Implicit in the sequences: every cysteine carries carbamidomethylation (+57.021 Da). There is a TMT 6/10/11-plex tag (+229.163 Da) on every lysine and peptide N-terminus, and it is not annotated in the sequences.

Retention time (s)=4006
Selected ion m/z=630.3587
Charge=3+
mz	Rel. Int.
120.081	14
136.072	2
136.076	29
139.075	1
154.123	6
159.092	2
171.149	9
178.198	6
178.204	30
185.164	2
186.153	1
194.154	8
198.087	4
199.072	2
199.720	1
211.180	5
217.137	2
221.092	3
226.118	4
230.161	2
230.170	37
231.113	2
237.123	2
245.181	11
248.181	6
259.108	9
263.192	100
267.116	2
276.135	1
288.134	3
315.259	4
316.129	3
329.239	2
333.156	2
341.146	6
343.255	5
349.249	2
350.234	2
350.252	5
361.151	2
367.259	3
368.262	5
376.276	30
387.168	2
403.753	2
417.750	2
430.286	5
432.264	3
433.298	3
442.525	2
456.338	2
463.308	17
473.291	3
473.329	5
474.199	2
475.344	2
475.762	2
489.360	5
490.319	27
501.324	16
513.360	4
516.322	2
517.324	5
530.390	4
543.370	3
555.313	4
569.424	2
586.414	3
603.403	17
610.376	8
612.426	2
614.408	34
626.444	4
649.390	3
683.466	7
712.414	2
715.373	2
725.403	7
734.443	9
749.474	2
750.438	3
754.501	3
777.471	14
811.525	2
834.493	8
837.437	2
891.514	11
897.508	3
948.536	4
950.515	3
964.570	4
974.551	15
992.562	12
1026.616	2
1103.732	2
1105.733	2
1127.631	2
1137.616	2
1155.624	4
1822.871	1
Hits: {"LSAIYGGTYMLNK": "99%"}
Modified residues: only the fixed ones; Molecular formula: C81[13C]8H143N17[15N]2O23S; Explained intensity: 43%; Backbone bonds with an ion: 12 of 12; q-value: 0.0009; Observed mass: 1888.054 Da; Residues whose order the peaks leave open: none
Peak identities:
- y1+, 376.276
- y2+, 490.319
- y3+, 603.403
- y4+, 734.443
- y5+, 897.508
- b1+, 343.255
- b2+, 430.286
- b3+, 501.324
- b4+, 614.408
- b5+, 777.471
- b6+, 834.493
- b7+, 891.514
- b8+, 992.562
- b9+, 1155.624
- y2-NH3+, 473.291
- b8-H2O+, 974.551
- b9-H2O+, 1137.616
- a1+, 315.259
- a3+, 473.329
- a4+, 586.414
- a5+, 749.474
- a8+, 964.570
- a9+, 1127.631
- imm Y, 136.076
- cleaved tag, 230.170

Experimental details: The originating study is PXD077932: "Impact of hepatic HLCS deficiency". Taxon: Mus musculus. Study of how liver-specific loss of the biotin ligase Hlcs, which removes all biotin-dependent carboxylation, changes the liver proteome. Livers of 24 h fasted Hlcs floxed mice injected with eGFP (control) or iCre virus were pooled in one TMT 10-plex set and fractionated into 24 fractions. Recorded for this sample: run type: fraction series; material: liver; genotype: Hlcs floxed; time: 24 h fasted; tmt mix: eGFP-injected control and iCre-injected Hlcs liver knockout; fraction: 24. Proteins were digested with trypsin. Mass spectrometer Orbitrap Fusion Lumos, fragmentation HCD.